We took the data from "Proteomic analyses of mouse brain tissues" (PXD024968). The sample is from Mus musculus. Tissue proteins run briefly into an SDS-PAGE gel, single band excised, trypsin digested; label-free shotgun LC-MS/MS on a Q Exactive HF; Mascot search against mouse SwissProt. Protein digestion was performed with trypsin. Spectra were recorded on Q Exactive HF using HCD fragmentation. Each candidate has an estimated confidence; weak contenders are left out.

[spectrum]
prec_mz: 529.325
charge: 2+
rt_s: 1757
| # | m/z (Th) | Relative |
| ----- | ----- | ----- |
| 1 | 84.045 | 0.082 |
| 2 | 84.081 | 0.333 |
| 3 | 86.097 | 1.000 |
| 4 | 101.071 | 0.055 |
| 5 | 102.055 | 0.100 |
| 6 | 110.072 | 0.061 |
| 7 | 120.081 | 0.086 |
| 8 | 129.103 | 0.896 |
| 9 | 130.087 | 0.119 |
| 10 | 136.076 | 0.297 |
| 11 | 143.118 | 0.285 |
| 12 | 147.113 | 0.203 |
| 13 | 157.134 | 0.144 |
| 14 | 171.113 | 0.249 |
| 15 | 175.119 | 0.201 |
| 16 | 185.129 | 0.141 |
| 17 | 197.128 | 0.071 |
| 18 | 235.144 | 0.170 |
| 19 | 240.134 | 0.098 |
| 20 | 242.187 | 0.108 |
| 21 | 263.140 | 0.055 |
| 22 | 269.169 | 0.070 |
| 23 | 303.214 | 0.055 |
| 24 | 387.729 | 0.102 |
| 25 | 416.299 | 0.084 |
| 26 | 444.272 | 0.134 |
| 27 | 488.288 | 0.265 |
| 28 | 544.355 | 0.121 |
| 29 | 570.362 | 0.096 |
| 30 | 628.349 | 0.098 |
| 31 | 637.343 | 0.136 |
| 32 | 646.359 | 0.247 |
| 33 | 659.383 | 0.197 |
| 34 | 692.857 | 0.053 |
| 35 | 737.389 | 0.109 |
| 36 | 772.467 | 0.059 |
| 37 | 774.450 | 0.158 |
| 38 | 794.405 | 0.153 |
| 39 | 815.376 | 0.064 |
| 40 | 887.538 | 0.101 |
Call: AVLKGTPPFK
Estimated confidence: 0.99
Chemical formula: C51H84N12O12; Theoretical neutral mass: 1056.6332 Da; Matched intensity: 63%; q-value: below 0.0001; Protein: Titin (Ttn, A2ASS6); Protein positions: 6239-6248; Precursor neutral mass: 1056.635 Da; Stretches of unproven order: A1-V2, G5-T6, P7-F9
Fragment matches: y1 (147.113); y4 (488.288); y6 (646.359); y7 (774.450); y7++ (387.729); y8 (887.538); y8++ (444.272); b2 (171.113); b6 (570.362); y1-H2O (129.103); y1-NH3 (130.087); y6-H2O (628.349); a2 (143.118); internal LK (242.187); immonium K-NH3 (84.081); immonium L/I (86.097); immonium F (120.081)